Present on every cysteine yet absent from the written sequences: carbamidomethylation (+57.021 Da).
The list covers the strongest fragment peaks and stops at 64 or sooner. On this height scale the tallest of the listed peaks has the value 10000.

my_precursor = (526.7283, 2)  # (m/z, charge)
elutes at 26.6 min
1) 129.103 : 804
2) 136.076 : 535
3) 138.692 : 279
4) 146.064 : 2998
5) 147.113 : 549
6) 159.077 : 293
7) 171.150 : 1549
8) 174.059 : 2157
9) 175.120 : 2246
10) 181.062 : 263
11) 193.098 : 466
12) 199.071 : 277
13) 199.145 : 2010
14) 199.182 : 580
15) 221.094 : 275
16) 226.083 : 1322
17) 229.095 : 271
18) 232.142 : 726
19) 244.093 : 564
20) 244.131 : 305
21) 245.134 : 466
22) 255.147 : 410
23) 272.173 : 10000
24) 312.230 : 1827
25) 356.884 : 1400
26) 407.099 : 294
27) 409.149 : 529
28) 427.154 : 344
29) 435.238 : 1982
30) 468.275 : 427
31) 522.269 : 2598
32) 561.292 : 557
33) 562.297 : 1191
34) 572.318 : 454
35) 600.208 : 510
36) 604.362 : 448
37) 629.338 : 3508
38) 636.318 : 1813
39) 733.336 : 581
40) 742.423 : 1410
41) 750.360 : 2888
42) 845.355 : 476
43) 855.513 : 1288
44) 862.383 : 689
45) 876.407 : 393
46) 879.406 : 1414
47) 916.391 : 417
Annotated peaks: y1 +R at 175.12, y2 +P at 272.17, y3 +Y at 435.24, y4 +S at 522.27, y5 +N at 636.32, y6 +N at 750.36, y7 +E at 879.41, b1 +(+42.01)-M at 174.06, y2-NH3 at 255.15, y6-NH3 at 733.34, y7-NH3 at 862.38, b5-H2O at 600.21, a1 at 146.06, internal-EN-H2O at 226.08, internal-NN at 229.10, internal-EN at 244.09, imm. Y at 136.08
Sequence: (+42.01)-MENNSYPR (confidence 0.99)
Molecular formula: C43H65N13O16S; Calculated mass: 1051.4393 Da; Share of listed intensity explained: 58%; Cleavages seen: 7 of 7; Protein: Regulator of G-protein signaling 2 (RGS2, P41220); Protein's organism: Homo sapiens; Observed mass: 1051.442 Da

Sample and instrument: Species of origin: Homo sapiens. Fragmentation: HCD.